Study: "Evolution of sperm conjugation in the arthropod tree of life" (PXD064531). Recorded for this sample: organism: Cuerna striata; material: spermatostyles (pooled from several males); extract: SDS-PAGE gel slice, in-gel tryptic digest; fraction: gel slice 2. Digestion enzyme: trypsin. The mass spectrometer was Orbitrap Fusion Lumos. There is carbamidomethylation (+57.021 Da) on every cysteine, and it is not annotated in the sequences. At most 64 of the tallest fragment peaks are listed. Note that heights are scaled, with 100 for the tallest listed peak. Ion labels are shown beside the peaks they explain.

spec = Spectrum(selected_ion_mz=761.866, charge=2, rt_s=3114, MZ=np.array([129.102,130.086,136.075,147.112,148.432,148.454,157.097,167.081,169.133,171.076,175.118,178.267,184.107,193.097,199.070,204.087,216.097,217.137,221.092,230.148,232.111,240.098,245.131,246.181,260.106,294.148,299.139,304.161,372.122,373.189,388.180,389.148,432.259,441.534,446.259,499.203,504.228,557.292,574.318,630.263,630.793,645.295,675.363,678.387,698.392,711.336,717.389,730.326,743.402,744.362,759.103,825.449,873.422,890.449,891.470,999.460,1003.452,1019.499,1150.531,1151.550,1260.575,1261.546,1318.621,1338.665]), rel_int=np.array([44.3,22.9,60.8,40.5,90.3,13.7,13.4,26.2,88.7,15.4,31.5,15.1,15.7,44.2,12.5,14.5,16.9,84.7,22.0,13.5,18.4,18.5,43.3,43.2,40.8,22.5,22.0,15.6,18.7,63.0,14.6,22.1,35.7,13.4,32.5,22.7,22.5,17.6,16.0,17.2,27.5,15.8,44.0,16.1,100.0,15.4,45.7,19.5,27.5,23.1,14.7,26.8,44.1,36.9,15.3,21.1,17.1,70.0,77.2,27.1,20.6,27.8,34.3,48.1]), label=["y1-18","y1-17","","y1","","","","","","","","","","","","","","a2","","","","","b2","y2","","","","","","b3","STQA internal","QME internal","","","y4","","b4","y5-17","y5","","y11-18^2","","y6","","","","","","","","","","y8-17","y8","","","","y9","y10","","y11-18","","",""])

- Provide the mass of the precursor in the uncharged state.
  In daltons, 1521.717, from (m/z − 1.00728) × 2.

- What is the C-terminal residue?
  K = lysine.

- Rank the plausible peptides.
  1. LMQMEQSTQAEVK: 99%

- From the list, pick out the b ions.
  b2, b3 and b4.

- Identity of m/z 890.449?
  The peak at m/z 890.449 is y8: the last 8 residues (QSTQAEVK), charge 1+.